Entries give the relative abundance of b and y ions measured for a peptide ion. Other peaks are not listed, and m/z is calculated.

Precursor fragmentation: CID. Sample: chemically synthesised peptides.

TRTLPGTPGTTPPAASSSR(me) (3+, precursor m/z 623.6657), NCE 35
[345.1825 4] y7(2+)
[364.2085 2] b7(2+)
[393.7089 100] y8(2+)
[441.2456 1] b9(2+)
[444.2327 5] y9(2+)
[450.2307 2] y4
[472.2878 7] b4
[491.7694 7] b10(2+)
[494.7565 1] y10(2+)
[521.2678 3] y5
[542.2933 42] b11(2+)
[569.3406 2] b5
[571.7936 26] y12(2+)
[590.8196 4] b12(2+)
[592.3049 3] y6
[674.8646 1] b14(2+)
[689.3577 10] y7
[699.3546 4] y15(2+)
[710.3832 1] b15(2+)
[727.4097 27] b7
[786.4105 68] y8
[881.4839 1] b9
[887.4581 4] y9
[982.5316 3] b10
[1083.5793 20] b11

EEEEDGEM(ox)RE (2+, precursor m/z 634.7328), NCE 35
[259.0925 32] b2
[304.1616 33] y2
[376.6476 4] y6(2+)
[388.1351 9] b3
[441.1689 12] y7(2+)
[451.1969 85] y3
[505.6902 30] y8(2+)
[517.1777 4] b4
[561.2062 30] b9(2+)
[570.2115 27] y9(2+)
[580.2396 18] y4
[689.2261 3] b6
[752.2880 100] y6
[818.2687 7] b7
[881.3306 48] y7
[965.3041 2] b8
[1010.3731 19] y8
[1121.4052 3] b9

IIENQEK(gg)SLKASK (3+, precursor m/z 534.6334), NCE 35
[227.1754 5] b2
[438.2691 1] y7(2+)
[623.8411 6] y10(2+)
[688.3624 100] y11(2+)
[744.9045 12] y12(2+)

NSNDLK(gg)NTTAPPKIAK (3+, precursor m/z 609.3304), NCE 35
[202.0822 9] b2
[218.1499 1] y2
[230.1681 1] y4(2+)
[316.1252 3] b3
[327.2209 21] y6(2+)
[331.2340 1] y3
[362.7394 8] y7(2+)
[393.6907 1] b6(2+)
[413.2633 6] y8(2+)
[431.1521 6] b4
[450.7121 2] b7(2+)
[459.3289 2] y4
[463.7871 10] y9(2+)
[501.2360 6] b8(2+)
[520.8086 27] y10(2+)
[544.2361 13] b5
[551.7598 17] b9(2+)
[556.3817 17] y5
[587.2784 9] b10(2+)
[635.8047 11] b11(2+)
[641.8775 13] y11(2+)
[653.4344 87] y6
[684.3311 2] b12(2+)
[698.4196 15] y12(2+)
[724.4716 42] y7
[748.3786 4] b13(2+)
[755.9330 43] y13(2+)
[786.3741 8] b6
[804.9207 16] b14(2+)
[812.9545 100] y14(2+)
[825.5193 21] y8
[840.4392 16] b15(2+)
[856.4705 21] y15(2+)
[900.4170 2] b7
[926.5670 2] y9
[1001.4647 1] b8
[1040.6099 2] y10
[1102.5123 2] b9
[1173.5494 3] b10

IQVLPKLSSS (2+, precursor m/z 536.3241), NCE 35
[193.0819 1] y2
[242.1499 11] b2
[341.2183 21] b3
[454.3024 59] b4
[483.8028 8] b9(2+)
[618.3457 100] y6
[731.4298 36] y7
[792.5342 3] b7
[830.4982 24] y8
[879.5662 6] b8
[966.5983 3] b9

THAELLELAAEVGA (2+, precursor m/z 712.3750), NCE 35
[246.1448 4] y3
[375.1874 3] y4
[446.2245 8] y5
[489.7664 2] b9(2+)
[517.2617 8] y6
[525.2849 9] b10(2+)
[552.2776 4] b5
[589.8062 54] b11(2+)
[630.3457 18] y7
[639.3405 100] b12(2+)
[661.8512 1] y13(2+)
[665.3617 8] b6
[667.8512 32] b13(2+)
[759.3883 5] y8
[794.4043 9] b7
[872.4724 2] y9
[907.4883 17] b8
[978.5255 20] b9
[1049.5626 13] b10
[1178.6052 20] b11

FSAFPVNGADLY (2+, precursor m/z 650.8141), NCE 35
[295.1652 8] y2
[306.1448 10] b3
[410.1922 5] y3
[453.2133 46] b4
[481.2293 5] y4
[538.2507 44] y5
[550.2660 5] b5
[763.3774 13] b7
[848.4149 100] y8
[891.4359 8] b9
[995.4833 3] y9
[1006.4629 15] b10
[1119.5470 26] b11

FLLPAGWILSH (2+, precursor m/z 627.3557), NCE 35
[261.1598 27] b2
[374.2438 18] b3
[440.7374 15] y8(2+)
[469.2769 2] y4
[497.2794 37] y9(2+)
[542.3337 2] b5
[599.3552 2] b6
[655.3562 2] y5
[712.3777 4] y6
[783.4148 2] y7
[785.4344 2] b7
[880.4676 100] y8
[898.5186 1] b8
[993.5516 16] y9
[1011.6026 1] b9

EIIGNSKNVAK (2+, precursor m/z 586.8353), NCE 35
[218.1499 7] y2
[243.1339 12] b2
[317.2183 2] y3
[356.2180 2] b3
[380.7192 3] y7(2+)
[409.2299 18] y8(2+)
[413.2395 2] b4
[431.2613 8] y4
[465.7720 100] y9(2+)
[522.3140 13] y10(2+)
[527.2824 1] b5
[559.3562 7] y5
[614.3144 2] b6
[646.3882 15] y6
[742.4094 2] b7
[760.4312 11] y7
[817.4526 54] y8
[856.4523 2] b8
[930.5367 26] y9
[955.5208 8] b9
[1026.5579 10] b10

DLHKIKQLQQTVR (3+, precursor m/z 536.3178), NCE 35
[175.1190 5] y1
[274.1874 2] y2
[366.1772 20] b3
[368.2292 5] b6(2+)
[375.2350 20] y3
[432.2585 7] b7(2+)
[436.7511 4] y7(2+)
[488.8005 22] b8(2+)
[494.2722 13] b4
[500.7986 16] y8(2+)
[503.2936 33] y4
[552.8298 9] b9(2+)
[557.3406 53] y9(2+)
[607.3562 13] b5
[616.8591 4] b10(2+)
[621.3881 100] y10(2+)
[631.3522 27] y5
[667.3830 2] b11(2+)
[689.9175 55] y11(2+)
[716.9172 7] b12(2+)
[735.4512 4] b6
[744.4363 18] y6
[872.4948 9] y7

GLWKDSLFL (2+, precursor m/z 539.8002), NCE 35
[171.1128 7] b2
[279.1703 53] y2
[357.1921 10] b3
[392.2544 5] y3
[400.7187 2] b7(2+)
[454.7475 69] y7(2+)
[474.2529 82] b8(2+)
[479.2864 1] y4
[485.2871 10] b4
[511.2895 4] y8(2+)
[594.3134 5] y5
[600.3140 3] b5
[687.3461 7] b6
[722.4083 24] y6
[800.4301 91] b7
[908.4876 54] y7
[947.4985 100] b8